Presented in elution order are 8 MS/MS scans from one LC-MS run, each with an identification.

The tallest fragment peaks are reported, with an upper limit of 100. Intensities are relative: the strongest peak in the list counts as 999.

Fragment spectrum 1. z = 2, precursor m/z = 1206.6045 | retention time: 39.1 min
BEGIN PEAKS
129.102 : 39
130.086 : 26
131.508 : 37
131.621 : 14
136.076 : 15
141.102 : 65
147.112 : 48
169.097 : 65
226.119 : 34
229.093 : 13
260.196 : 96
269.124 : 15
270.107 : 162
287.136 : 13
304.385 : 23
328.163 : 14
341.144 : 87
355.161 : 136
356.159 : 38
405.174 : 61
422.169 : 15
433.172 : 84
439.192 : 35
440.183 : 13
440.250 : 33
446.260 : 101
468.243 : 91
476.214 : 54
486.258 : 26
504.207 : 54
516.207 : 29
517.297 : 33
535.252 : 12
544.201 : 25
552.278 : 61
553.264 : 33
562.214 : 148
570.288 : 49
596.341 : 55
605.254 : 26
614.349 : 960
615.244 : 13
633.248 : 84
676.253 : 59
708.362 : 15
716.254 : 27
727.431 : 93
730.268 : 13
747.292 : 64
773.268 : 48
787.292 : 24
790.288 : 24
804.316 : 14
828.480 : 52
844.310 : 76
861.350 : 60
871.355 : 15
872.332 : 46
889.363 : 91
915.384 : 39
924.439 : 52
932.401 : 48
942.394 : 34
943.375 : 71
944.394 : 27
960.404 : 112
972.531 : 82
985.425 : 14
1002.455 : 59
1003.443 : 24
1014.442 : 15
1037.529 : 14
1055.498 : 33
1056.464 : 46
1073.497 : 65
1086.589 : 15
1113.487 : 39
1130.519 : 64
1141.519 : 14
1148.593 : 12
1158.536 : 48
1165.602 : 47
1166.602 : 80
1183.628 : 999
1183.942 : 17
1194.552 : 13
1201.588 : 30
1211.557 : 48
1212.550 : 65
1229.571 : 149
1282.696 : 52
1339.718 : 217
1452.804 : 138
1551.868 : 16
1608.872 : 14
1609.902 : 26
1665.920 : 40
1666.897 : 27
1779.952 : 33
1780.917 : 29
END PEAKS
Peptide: APGDYENGGVLGVPNGSTLPAGELK
Reliability: confident, 99%
Could also be: none found
Matched intensity: 79% | Cleavages seen: 20 of 24 | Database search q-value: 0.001
Fragment ions: y12 1183.628 | y6 614.349 | y14 1339.718 | int(PGD) 270.107 | b13 1229.571 | int(PGDYE) 562.214 | y15 1452.804 | int(PAGE) 355.161 | b10 960.404 | y4 446.260 | y2 260.196 | y7 727.431 | int(PAGEL) 468.243 | b4 341.144 | int(PGDY) 433.172 | b6 633.248 | y10 972.531 | y12-NH3 1166.602 | b9-NH3 844.310 | b10-NH3 943.375 | b2 169.097 | a2 141.102 | b11 1073.497 | b13-NH3 1212.550 | b7 747.292 | b12 1130.519 | int(PGDYEN) 676.253 | y6-H2O 596.341 | a5 476.214 | b5 504.207 | y8 828.480 | y13 1282.696 | int(PNGSTL) 570.288 | b13-H2O 1211.557 | y1 147.112 | b11-NH3 1056.464 | y18 1665.920 | y1-H2O 129.102 | b12-NH3 1113.487 | b10-H2O 942.394 | b3 226.119 | y5 517.297 | y19 1779.952 | a13 1201.588 | y1-NH3 130.086 | a6 605.254 | b8-NH3 787.292 | y16 1551.868 | int(PNG) 269.124 | imm. Y 136.076 | b8 804.316 | int(NGGV) 328.163 | b6-H2O 615.244 | int(NGG) 229.093 | b7-NH3 730.268

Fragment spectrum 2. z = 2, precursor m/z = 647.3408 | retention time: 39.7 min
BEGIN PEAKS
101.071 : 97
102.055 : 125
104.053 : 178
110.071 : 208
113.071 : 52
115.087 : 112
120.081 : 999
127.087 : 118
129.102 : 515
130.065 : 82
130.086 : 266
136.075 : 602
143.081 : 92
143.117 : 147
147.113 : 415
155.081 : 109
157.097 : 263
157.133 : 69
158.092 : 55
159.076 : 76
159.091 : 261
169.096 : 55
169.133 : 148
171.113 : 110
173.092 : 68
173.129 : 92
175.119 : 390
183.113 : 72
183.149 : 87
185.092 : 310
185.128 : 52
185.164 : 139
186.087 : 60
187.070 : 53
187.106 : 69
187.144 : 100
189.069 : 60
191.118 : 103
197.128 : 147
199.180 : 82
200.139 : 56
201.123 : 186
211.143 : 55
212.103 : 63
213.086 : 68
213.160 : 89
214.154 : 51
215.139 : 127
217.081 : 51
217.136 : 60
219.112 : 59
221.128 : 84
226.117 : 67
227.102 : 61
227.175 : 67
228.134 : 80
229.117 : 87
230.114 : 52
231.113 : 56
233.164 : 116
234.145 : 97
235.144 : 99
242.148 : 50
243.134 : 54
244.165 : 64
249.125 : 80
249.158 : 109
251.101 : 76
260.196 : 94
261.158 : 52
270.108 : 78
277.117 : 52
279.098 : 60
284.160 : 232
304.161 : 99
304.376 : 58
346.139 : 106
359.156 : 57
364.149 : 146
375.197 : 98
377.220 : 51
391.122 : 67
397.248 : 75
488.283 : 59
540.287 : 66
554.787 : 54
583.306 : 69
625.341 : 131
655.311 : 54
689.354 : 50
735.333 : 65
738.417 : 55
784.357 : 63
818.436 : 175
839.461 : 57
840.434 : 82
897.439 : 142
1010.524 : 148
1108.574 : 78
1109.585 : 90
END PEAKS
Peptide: SPVLIEDYMVK
Reliability: confident, 99%
Could also be: none found
Matched intensity: 30% | Cleavages seen: 8 of 10 | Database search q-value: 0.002
Fragment ions: imm. Y 136.075 | y1-H2O 129.102 | y1 147.113 | b2 185.092 | y1-NH3 130.086 | a2 157.097 | b3 284.160 | imm. M 104.053 | y8 1010.524 | y7 897.439 | imm. E 102.055 | y9 1109.585 | b4 397.248 | y4 540.287 | y6 784.357 | y5 655.311 | y3 377.220

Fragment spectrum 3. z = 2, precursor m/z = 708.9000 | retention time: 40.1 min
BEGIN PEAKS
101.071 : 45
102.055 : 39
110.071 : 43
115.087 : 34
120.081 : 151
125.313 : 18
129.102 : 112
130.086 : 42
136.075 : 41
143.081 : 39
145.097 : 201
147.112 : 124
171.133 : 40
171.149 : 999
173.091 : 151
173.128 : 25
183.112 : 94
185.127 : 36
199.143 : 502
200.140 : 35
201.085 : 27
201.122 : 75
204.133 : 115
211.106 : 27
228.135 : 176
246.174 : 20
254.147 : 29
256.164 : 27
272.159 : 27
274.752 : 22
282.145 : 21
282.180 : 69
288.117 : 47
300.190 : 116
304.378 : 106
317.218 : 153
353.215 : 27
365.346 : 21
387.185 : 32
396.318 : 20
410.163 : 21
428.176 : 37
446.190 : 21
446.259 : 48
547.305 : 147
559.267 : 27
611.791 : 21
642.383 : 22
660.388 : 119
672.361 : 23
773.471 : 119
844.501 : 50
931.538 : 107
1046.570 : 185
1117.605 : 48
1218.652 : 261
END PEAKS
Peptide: VVTADSAILTELGK
Reliability: confident, 99%
Could also be: none found
Matched intensity: 79% | Cleavages seen: 12 of 13 | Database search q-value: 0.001
Fragment ions: a2 171.149 | b2 199.143 | y12 1218.652 | int(TA-CO) 145.097 | y10 1046.570 | y3 317.218 | int(TA) 173.091 | y5 547.305 | y1 147.112 | y7 773.471 | y6 660.388 | b3 300.190 | y2 204.133 | y1-H2O 129.102 | y9 931.538 | int(VT-H2O) 183.112 | int(VT) 201.122 | b3-H2O 282.180 | y8 844.501 | y4 446.259 | y11 1117.605 | int(TAD) 288.117 | y1-NH3 130.086 | imm. E 102.055 | int(AI) 185.127 | int(VTAD) 387.185 | int(VTA-H2O) 254.147 | b4-H2O 353.215 | int(VTA) 272.159 | int(VT-CO) 173.128 | y6-H2O 642.383

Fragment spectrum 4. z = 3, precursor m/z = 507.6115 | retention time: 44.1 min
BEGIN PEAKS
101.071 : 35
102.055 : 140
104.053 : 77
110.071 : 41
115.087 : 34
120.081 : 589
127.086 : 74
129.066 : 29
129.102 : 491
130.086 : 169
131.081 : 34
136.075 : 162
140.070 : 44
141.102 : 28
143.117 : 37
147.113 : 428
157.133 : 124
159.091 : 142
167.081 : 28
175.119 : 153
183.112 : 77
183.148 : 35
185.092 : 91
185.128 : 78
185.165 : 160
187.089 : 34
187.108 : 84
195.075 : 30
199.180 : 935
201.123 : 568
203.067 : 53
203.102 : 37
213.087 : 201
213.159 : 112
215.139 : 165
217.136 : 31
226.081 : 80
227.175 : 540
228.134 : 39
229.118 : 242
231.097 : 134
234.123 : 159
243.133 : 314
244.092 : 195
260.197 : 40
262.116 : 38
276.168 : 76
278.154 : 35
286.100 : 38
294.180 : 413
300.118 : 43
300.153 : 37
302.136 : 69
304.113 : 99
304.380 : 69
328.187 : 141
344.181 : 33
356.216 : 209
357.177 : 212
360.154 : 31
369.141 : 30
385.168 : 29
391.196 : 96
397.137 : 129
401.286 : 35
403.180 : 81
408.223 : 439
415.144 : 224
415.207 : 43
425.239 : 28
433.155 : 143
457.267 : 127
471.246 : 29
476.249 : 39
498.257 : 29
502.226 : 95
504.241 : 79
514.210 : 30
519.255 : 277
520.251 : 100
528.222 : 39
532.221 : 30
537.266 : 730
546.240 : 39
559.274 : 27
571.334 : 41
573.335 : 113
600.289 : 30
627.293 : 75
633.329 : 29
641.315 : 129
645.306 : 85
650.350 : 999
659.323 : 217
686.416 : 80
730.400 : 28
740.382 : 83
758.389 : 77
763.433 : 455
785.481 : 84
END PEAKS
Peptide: LLETSDVLIENFK
Reliability: confident, 99%
Could also be: none found
Matched intensity: 71% | Cleavages seen: 10 of 12 | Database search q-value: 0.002
Fragment ions: y5 650.350 | a2 199.180 | y4 537.266 | imm. F 120.081 | b2 227.175 | y1-H2O 129.102 | y6 763.433 | y3 408.223 | y1 147.113 | y2 294.180 | int(LE) 243.133 | y4-H2O 519.255 | b6 659.323 | int(IEN) 357.177 | b3 356.216 | int(ET-H2O) 213.087 | int(EN) 244.092 | y1-NH3 130.086 | int(LE-CO) 215.139 | int(VL-CO) 185.165 | int(NF-CO) 234.123 | int(ETSD) 433.155 | int(DVL) 328.187 | imm. E 102.055 | int(ET) 231.097 | b6-H2O 641.315 | b4 457.267 | int(VL) 213.159 | int(TSD) 304.113 | y3-NH3 391.196 | b7-H2O 740.382 | int(TSDV) 403.180 | int(EN-H2O) 226.081 | int(IENF) 504.241 | b7 758.389 | y2-H2O 276.168 | int(SDV) 302.136 | int(SD) 203.067 | int(NF) 262.116 | int(TSD-H2O) 286.100 | int(ET-CO) 203.102 | int(LET) 344.181 | y5-NH3 633.329 | a7 730.400

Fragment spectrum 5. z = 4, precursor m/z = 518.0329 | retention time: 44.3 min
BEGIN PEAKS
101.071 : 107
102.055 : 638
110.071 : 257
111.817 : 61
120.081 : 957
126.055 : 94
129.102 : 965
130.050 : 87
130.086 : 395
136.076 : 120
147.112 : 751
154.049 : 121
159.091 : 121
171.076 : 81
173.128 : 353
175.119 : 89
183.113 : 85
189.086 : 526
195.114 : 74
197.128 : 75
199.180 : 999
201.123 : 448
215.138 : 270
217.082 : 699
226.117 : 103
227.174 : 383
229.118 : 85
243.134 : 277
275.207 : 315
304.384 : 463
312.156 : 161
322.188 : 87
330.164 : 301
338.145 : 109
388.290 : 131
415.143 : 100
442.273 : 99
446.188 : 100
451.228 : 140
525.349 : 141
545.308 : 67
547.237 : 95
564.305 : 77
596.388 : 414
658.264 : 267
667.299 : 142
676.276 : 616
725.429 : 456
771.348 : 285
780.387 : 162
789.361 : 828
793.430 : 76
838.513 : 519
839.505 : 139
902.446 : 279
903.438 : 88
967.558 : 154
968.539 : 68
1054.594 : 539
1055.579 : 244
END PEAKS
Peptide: DKSDTELLISELEAHIKK
Reliability: confident, 99%
Could also be: none found
Matched intensity: 54% | Cleavages seen: 14 of 17 | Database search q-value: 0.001
Fragment ions: y1-H2O 129.102 | b7 789.361 | y1 147.112 | imm. E 102.055 | b6 676.276 | y9 1054.594 | y7 838.513 | y6 725.429 | y5 596.388 | y1-NH3 130.086 | y2 275.207 | int(ISE) 330.164 | b7-H2O 771.348 | b8 902.446 | b6-H2O 658.264 | imm. H 110.071 | int(ISE-H2O) 312.156 | y8 967.558 | y4 525.349 | int(LEAH) 451.228 | y3 388.290 | int(EAH) 338.145 | b2-H2O 226.117 | b4 446.188 | b5 547.237 | int(AHI) 322.188 | y17-H2O^2+ 968.539

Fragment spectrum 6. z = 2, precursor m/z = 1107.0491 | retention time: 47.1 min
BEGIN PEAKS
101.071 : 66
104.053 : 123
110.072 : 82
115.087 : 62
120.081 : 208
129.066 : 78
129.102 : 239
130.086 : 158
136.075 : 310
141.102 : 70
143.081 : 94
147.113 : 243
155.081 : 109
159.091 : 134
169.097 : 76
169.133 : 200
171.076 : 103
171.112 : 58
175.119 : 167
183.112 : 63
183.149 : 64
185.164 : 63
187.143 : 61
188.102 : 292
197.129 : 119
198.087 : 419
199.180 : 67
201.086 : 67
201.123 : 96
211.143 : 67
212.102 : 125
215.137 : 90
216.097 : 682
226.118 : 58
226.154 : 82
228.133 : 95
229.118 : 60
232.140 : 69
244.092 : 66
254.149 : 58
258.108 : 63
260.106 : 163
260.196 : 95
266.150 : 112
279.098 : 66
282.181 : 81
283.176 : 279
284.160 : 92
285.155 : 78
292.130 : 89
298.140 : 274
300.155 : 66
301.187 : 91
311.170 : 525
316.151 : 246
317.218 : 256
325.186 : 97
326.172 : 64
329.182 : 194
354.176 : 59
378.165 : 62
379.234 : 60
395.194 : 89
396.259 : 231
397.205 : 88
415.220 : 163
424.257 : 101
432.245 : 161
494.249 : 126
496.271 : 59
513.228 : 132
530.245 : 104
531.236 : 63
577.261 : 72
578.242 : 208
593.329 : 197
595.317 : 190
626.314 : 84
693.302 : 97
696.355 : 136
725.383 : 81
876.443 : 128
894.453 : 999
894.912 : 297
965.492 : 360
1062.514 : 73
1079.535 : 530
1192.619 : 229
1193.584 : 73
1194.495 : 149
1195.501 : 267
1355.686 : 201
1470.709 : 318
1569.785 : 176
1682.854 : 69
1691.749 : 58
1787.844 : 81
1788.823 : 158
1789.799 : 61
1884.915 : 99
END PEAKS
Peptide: NTIDSLVDYINAPTTYDGLK
Reliability: confident, 99%
Could also be: none found
Matched intensity: 61% | Cleavages seen: 15 of 19 | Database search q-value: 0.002
Fragment ions: y8 894.453 | b2 216.097 | y10 1079.535 | b3-H2O 311.170 | b2-H2O 198.087 | y9 965.492 | y13 1470.709 | imm. Y 136.075 | a2 188.102 | int(IDS-H2O) 298.140 | y3 317.218 | int(IDS) 316.151 | y1 147.113 | y1-H2O 129.102 | y11 1192.619 | int(PTTYD) 578.242 | y12 1355.686 | b3 329.182 | y14 1569.785 | y4-NH3 415.220 | y4 432.245 | y1-NH3 130.086 | y6 696.355 | b5-H2O 513.228 | y8-H2O 876.443 | int(TI-H2O) 197.129 | y17 1884.915 | int(SL) 201.123 | int(IN) 228.133 | y2 260.196 | a3 301.187 | int(TI) 215.137 | b6-H2O 626.314 | b7-H2O 725.383 | int(AP) 169.097 | y10-NH3 1062.514 | int(AP-CO) 141.102 | y15 1682.854 | int(DY) 279.098 | int(PTT) 300.155 | b5 531.236 | int(SL-H2O) 183.112 | int(VDY) 378.165 | int(TI-CO) 187.143 | int(ID) 229.118 | int(GL) 171.112

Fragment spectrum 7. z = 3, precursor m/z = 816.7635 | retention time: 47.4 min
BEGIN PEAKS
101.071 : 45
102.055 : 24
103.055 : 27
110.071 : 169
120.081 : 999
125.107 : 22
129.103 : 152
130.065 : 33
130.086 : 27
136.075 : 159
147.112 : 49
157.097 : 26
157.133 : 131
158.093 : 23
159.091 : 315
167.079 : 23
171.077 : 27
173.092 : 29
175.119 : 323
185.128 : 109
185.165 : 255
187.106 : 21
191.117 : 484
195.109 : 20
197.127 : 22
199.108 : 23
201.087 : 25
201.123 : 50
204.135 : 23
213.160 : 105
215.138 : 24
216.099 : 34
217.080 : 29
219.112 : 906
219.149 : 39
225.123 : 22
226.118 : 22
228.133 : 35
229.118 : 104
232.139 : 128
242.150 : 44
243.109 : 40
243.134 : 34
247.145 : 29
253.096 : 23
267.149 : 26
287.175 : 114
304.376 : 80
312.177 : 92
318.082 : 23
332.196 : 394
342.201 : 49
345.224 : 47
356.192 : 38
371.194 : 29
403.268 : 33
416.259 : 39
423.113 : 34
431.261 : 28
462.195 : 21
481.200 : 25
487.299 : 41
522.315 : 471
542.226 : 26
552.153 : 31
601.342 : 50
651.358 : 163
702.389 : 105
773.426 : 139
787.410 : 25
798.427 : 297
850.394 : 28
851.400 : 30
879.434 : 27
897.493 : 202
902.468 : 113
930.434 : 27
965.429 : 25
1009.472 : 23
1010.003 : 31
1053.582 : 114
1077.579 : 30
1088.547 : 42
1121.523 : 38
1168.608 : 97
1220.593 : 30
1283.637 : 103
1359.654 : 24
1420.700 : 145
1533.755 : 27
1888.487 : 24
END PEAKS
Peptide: FALVELQNLHDDGVVFEPIHR
Reliability: confident, 99%
Could also be: none found
Matched intensity: 73% | Cleavages seen: 13 of 20 | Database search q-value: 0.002
Fragment ions: imm. F 120.081 | b2 219.112 | a2 191.117 | y4 522.315 | b3 332.196 | y1 175.119 | y6 798.427 | int(LV-CO) 185.165 | y7 897.493 | imm. H 110.071 | y5 651.358 | int(GV-CO) 129.103 | y12 1420.700 | int(AL-CO) 157.133 | y9 1053.582 | int(AL) 185.128 | int(LV) 213.160 | int(VE) 229.118 | y11 1283.637 | y10 1168.608 | y2 312.177 | int(VE-CO) 201.123 | int(LVE) 342.201 | imm. Q 101.071 | int(LQ) 242.150 | int(QN) 243.109 | int(VF-CO) 219.149 | int(LQN) 356.192 | int(NL) 228.133 | int(EL) 243.134 | a4 403.268 | int(ELQ) 371.194 | int(VF) 247.145 | b4 431.261 | y15-H2O^2+ 879.434 | int(GV) 157.097 | int(LHDD) 481.200 | int(EL-CO) 215.138 | imm. E 102.055 | y1-NH3 158.093 | int(EL-H2O) 225.123

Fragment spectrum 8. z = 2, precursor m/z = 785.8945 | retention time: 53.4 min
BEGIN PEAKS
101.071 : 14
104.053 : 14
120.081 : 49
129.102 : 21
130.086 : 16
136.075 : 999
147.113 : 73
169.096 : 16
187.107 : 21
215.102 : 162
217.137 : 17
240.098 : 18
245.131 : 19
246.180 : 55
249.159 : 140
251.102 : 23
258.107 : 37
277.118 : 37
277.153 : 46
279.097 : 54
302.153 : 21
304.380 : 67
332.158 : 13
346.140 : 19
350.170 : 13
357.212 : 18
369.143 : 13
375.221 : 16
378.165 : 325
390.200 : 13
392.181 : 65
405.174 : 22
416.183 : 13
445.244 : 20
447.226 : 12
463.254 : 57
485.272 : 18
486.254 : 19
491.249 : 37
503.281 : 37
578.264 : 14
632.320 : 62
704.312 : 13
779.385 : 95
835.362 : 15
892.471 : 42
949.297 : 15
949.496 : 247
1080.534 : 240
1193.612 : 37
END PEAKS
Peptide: VDYIMGLFEQEVK
Reliability: confident, 99%
Could also be: none found
Matched intensity: 93% | Cleavages seen: 11 of 12 | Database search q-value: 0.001
Fragment ions: imm. Y 136.075 | b3 378.165 | y8 949.496 | y9 1080.534 | b2 215.102 | int(YI-CO) 249.159 | y6 779.385 | y1 147.113 | int(DYI) 392.181 | y5 632.320 | a4 463.254 | y2 246.180 | int(DY) 279.097 | imm. F 120.081 | int(YI) 277.153 | y7 892.471 | y10 1193.612 | int(FE) 277.118 | int(EQ) 258.107 | b4 491.249 | y4 503.281 | int(DY-CO) 251.102 | int(FEQ) 405.174 | y1-H2O 129.102 | int(IMG) 302.153 | a2 187.107 | int(IM) 245.131 | y4-NH3 486.254 | int(EQ-H2O) 240.098 | y4-H2O 485.272 | y3-H2O 357.212 | int(IM-CO) 217.137 | y3 375.221 | y1-NH3 130.086 | imm. Q 101.071 | imm. M 104.053 | a3 350.170 | y6^2+ 390.200

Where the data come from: The sample originates from Prorocentrum donghaiense. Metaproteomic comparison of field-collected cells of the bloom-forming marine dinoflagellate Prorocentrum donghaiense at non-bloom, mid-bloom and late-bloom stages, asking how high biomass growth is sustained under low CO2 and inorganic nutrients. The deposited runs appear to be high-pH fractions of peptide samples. Conditions of this sample: material: cells (field phytoplankton); setting: coastal sea, dinoflagellate bloom area; extract: tryptic peptides, high-pH reversed-phase fraction. The peptides come from proteins digested with trypsin. How were the spectra acquired? On Q Exactive HF, using HCD.